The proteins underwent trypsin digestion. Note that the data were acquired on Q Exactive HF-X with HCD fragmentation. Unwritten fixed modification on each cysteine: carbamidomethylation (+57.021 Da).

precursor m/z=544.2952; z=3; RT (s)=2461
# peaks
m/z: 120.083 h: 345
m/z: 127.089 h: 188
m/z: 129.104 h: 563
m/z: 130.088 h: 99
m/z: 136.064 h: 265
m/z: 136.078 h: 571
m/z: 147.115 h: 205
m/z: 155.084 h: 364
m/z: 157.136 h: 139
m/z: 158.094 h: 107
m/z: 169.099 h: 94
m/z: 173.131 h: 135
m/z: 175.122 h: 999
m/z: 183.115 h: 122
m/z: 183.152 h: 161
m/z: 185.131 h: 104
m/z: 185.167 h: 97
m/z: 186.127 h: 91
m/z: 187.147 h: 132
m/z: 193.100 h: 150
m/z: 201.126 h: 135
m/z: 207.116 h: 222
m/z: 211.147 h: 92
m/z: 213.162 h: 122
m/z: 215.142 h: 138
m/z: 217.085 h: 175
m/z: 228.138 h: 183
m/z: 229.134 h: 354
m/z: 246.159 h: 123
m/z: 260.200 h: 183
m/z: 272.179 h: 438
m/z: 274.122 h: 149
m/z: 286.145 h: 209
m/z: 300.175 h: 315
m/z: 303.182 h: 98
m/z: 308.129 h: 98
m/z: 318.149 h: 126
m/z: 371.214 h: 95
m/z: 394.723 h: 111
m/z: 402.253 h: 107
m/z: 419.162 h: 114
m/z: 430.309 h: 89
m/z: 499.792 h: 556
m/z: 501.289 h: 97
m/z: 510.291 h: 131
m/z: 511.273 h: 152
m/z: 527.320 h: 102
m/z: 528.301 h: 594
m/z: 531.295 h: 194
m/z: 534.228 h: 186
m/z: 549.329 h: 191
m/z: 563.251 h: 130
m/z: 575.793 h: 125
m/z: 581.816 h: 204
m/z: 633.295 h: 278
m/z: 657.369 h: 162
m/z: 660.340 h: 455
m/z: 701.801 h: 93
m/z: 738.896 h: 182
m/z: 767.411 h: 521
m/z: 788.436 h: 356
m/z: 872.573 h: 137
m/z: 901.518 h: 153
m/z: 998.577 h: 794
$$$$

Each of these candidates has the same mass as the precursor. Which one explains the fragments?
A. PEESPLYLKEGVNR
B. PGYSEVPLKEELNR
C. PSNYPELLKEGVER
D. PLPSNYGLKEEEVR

PGYSEVPLKEELNR, choice B.

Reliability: 0.99
Peak assignments:
127.089,a2
136.078,imm Y
155.084,b2
158.094,y1-NH3
175.122,y1
183.152,internal-PL-CO
211.147,internal-PL
217.085,internal-SE
228.138,internal-LN
308.129,internal-GYS
318.149,b3
394.723,y6 2+
402.253,y3
499.792,y8 2+
531.295,y4
534.228,b5
549.329,y9 2+
633.295,b6
657.369,y11 2+
660.340,y5
738.896,y12 2+
767.411,y13 2+
788.436,y6
901.518,y7
998.577,y8